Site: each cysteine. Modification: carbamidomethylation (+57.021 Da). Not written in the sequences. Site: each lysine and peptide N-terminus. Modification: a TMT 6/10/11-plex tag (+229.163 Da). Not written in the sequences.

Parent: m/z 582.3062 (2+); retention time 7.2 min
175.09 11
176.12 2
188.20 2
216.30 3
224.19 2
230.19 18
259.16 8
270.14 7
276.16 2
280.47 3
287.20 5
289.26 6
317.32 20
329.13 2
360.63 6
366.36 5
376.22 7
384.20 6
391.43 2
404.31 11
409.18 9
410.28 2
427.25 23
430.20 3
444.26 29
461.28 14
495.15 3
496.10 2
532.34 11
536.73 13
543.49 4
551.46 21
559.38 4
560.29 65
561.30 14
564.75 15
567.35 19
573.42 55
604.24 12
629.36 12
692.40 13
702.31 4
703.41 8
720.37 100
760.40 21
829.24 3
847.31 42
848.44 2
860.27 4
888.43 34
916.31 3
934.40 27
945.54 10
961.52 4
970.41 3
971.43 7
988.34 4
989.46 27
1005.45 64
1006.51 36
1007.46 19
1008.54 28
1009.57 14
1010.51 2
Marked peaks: 720.37 [b5], 560.29 [b4], 573.42 [precursor-H2O 2+], 847.31 [y8], 888.43 [b7], 444.26 [y4], 989.46 [b8], 427.25 [y4-NH3], 760.40 [y7], 317.32 [b1], 461.28 [b3], 561.30 [b4 13C], 692.40 [a5], 604.24 [y5], 404.31 [b2], 175.09 [y1], 532.34 [a4], 259.16 [y2-NH3], 703.41 [y6], 376.22 [a2], 971.43 [b8-H2O], 289.26 [a1], 702.31 [b5-H2O], 961.52 [a8], 329.13 [y3-H2O], 276.16 [y2], 848.44 [y8 13C]
Best candidate: SSGVCPATR, probability 0.99
PTMs: only the fixed ones; Chemical formula: C44[13C]4H83N14[15N]O16S; Precursor mass error: +0.9 ppm; Explained intensity: 59%; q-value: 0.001; From protein: Cytosolic phospholipase A2 gamma (Pla2g4c, Q64GA5); Stretches of unproven order: P6-A7

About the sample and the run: The study's record names Homo sapiens and Mus musculus. Sample conditions: material: sorted blood reticulocytes; method: TMT multiplexed, SPS-MS3 with FAIMS; fraction: BPRP fraction 09. Enzymatic digestion was performed using trypsin. Fragmentation used: CID. Expect fragment mass errors of up to 0.5 m/z.